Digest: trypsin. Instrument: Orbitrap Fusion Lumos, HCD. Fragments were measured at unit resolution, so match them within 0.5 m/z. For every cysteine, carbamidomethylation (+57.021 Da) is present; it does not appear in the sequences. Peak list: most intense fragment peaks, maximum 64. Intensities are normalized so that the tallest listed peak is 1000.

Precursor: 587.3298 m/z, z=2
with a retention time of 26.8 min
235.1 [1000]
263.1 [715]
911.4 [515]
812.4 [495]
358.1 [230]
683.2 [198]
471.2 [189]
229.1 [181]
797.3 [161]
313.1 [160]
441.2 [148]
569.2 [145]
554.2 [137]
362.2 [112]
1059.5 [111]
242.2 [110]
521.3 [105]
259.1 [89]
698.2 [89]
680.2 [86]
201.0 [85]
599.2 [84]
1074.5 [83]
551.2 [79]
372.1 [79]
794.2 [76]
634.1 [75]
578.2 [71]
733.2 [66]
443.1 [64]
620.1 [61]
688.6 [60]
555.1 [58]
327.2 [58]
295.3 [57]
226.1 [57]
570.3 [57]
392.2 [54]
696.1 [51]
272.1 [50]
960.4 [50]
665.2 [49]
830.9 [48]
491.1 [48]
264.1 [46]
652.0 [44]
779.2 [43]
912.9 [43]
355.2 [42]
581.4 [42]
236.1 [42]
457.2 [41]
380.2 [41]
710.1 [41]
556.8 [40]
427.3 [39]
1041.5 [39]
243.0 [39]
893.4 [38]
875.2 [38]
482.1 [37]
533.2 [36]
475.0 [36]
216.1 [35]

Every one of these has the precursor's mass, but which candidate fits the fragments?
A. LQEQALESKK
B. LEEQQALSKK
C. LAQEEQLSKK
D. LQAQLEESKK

Best fit: D
Counting the matched b and y ions gives 6 for A, 5 for B, 4 for C and 10 for D.

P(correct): 0.90
Labelled peaks: b2 242.2 | b3-H2O 295.3 | b3 313.1 | y6-H2O²⁺ 358.1 | y3 362.2 | b4 441.2 | y4 491.1 | b5 554.2 | b5 13C 555.1 | b6-H2O 665.2 | b6 683.2 | y6 733.2 | b7-H2O 794.2 | b7 812.4